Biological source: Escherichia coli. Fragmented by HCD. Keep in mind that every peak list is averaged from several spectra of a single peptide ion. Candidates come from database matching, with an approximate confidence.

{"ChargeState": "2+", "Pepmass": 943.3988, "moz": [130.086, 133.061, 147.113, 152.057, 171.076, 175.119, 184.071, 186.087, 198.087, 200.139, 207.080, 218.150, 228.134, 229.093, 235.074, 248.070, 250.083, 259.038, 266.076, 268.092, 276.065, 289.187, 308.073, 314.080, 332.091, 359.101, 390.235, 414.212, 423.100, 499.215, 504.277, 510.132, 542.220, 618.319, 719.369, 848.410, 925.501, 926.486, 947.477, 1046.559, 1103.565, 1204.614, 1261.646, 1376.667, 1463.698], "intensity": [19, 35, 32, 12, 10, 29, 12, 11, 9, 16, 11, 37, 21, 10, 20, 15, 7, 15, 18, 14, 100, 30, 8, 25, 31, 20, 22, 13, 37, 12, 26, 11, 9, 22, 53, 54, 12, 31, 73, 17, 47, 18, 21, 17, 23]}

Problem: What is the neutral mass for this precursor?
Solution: With 1.00728 as the proton mass, (m/z − 1.00728) × 2 = 1884.783 Da.

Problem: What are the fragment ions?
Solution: 276.065 [b2]; 947.477 [y9]; 848.410 [y8]; 719.369 [y7]; 1103.565 [y11]; 423.100 [b3]; 218.150 [y2]; 147.113 [y1]; 289.187 [y3]; 504.277 [y5]; 1463.698 [y15]; 618.319 [y6]; 390.235 [y4]; 1261.646 [y13]; 235.074 [int(M[Oxidation]S)]; 359.101 [b3-CH4SO]; 130.086 [y1-NH3]; 1204.614 [y12]; 1376.667 [y14]; 200.139 [y2-H2O]; 248.070 [a2]; 510.132 [b4]; 207.080 [int(M[Oxidation]S-CO)]; 229.093 [int(NN)]; 308.073 [int(C[Carbamidomethyl]M[Oxidation])]

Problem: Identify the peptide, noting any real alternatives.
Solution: DC[Carbamidomethyl]M[Oxidation]SN[Deamidated]GTGVVETNNTAAK
P(correct): 99%

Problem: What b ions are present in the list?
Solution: b2, b3 and b4.

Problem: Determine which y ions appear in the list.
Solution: y1, y2, y3, y4, y5, y6, y7, y8, y9, y11, y12, y13, y14 and y15.